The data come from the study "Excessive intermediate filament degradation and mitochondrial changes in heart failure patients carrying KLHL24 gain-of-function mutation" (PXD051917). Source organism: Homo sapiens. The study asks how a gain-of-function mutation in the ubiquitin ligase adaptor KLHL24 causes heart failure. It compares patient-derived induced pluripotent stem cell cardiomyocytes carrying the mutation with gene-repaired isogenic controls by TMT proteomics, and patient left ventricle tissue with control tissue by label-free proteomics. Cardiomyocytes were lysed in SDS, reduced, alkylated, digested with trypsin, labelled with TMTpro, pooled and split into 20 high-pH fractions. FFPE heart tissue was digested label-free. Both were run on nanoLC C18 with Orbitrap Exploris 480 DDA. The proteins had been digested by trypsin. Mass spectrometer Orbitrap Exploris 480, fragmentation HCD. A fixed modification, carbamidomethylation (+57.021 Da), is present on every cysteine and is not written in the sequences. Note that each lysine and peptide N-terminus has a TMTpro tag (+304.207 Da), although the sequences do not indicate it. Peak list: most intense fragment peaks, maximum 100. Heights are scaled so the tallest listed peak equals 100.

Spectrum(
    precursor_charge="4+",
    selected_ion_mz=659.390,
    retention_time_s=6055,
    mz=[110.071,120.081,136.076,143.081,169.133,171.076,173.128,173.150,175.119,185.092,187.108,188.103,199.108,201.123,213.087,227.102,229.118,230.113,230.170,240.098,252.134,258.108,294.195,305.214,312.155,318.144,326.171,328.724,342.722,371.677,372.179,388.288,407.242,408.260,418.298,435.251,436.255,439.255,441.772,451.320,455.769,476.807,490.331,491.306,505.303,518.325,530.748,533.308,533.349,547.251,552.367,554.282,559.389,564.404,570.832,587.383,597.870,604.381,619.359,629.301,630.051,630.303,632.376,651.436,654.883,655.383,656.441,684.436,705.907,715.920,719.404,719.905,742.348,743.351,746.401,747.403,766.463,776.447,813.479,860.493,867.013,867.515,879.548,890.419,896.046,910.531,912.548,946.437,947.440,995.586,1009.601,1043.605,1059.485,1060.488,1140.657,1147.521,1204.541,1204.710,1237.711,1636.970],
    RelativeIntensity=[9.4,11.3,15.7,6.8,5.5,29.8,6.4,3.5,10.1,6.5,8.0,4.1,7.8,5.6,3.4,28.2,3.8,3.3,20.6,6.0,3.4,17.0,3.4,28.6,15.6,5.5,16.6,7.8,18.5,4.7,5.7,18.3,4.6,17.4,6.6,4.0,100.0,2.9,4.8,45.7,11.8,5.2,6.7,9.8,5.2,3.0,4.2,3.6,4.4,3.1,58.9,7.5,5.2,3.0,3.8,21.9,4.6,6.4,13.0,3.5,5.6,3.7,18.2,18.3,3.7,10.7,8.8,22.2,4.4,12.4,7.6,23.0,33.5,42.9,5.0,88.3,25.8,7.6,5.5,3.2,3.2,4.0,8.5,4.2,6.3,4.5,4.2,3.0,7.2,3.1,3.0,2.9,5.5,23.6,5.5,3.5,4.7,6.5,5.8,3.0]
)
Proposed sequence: MPVDPPGKPEVIDVTK
Est. probability: 99%
Modified residues: only the fixed ones
Formula: C101[13C]21H203N21[15N]6O33S
Theoretical neutral mass: 2633.5284 Da
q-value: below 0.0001
Protein: Titin (TTN, Q8WZ42)
Location: 20115-20130
Precursor neutral mass: 2633.531 Da
Order not shown by the fragments: P6-K8, P9-V11
Explained peaks:
451.320,y1
552.367,y2
651.436,y3
766.463,y4
879.548,y5
1204.710,y8
896.046,y11^2
630.051,y12^3
436.255,b1
533.308,b2
632.376,b3
747.403,b4
715.920,b8^2
408.260,a1
604.381,a3
719.404,a4
654.883,prec-18^4
252.134,internal PPG
312.155,internal PVD
326.171,internal PEV
439.255,internal PEVI
554.282,internal PEVID
587.383,internal PGK
684.436,internal PPGK
813.479,internal PGKPE
910.531,internal PPGKPE
912.548,internal PGKPEV
305.214,cleaved tag